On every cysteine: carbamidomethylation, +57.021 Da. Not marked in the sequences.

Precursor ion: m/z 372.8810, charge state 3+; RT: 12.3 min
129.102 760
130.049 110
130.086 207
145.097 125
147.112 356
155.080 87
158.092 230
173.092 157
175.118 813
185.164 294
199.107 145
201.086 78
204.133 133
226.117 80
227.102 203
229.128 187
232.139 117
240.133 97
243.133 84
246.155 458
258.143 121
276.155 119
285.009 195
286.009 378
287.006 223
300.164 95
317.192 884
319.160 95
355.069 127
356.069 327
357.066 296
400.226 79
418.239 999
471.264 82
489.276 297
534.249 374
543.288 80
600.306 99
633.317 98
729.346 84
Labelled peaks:
418.239	y4
317.192	y3
175.118	y1
129.102	b2 2+
246.155	y2
489.276	y5
158.092	y1-NH3
229.128	y2-NH3
173.092	int(AT)
145.097	int(AT-CO)
600.306	y6-H2O
300.164	y3-NH3
155.080	int(AT-H2O)
243.133	int(LE)
729.346	y7-H2O
471.264	y5-H2O
400.226	y4-H2O
201.086	int(EA)
First choice: KKLEEATAAR - confident, 99%
Molecular formula: C47H85N15O16
Theoretical neutral mass: 1115.6299 Da
Precursor error: -7.8 ppm
Explained intensity: 57%
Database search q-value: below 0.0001
Protein match: Macoilin (Maco1, Q7TQE6)
Position in protein: 481-490
Taxon: Mus musculus
Observed mass: 1115.621 Da
Order not shown by the fragments: L3-E5

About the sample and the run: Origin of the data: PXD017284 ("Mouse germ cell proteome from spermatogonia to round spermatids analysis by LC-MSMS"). organism=Mus musculus. Recorded for this sample: material: male germ cells; fraction: fraction 1. Enzyme used for proteolysis: trypsin. Run on Q Exactive HF, fragmented with HCD.